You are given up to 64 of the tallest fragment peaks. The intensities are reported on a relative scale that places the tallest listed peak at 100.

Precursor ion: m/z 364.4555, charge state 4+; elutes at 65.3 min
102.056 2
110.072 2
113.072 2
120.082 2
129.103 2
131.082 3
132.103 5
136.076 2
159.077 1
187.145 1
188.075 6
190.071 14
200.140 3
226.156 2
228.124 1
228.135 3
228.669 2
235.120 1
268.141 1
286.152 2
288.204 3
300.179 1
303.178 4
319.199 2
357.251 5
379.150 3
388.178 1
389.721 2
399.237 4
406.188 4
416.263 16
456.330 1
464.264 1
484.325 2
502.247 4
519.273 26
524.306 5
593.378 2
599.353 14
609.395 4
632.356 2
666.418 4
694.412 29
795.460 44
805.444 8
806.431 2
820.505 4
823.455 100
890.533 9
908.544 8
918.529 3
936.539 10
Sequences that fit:
1. RPRNLGELCQRL [almost certain]
Mods: none
Chemical formula: C60H107N23O17S
Precursor mass error: -0.5 ppm
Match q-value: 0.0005
From protein: Prenylated Rab acceptor protein 1 (RABAC1, Q9UI14)
Position in protein: 56-67
Observed mass: 1453.793 Da
Order not fixed by the main ion series: R1-N4
Peak labels: 823.455 [b7] | 795.460 [a7] | 694.412 [b6] | 519.273 [y4] | 416.263 [y3] | 936.539 [b8] | 908.544 [a8] | 805.444 [b7-18] | 524.306 [b4] | 132.103 [y1] | 666.418 [a6] | 502.247 [y4-17] | 399.237 [y3-17] | 288.204 [y2] | 228.135 [internal-NL] | 200.140 [internal-NL-28] | 918.529 [b8-18] | 806.431 [b7-17] | 319.199 [b5^2] | 632.356 [y5] | 102.056 [immonium E] | 388.178 [internal-CQR]

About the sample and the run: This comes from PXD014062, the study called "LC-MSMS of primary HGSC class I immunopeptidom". Sample source (organism): Homo sapiens. Protease treatment was omitted before the peptides were measured. What were the spectra measured on? Q Exactive HF.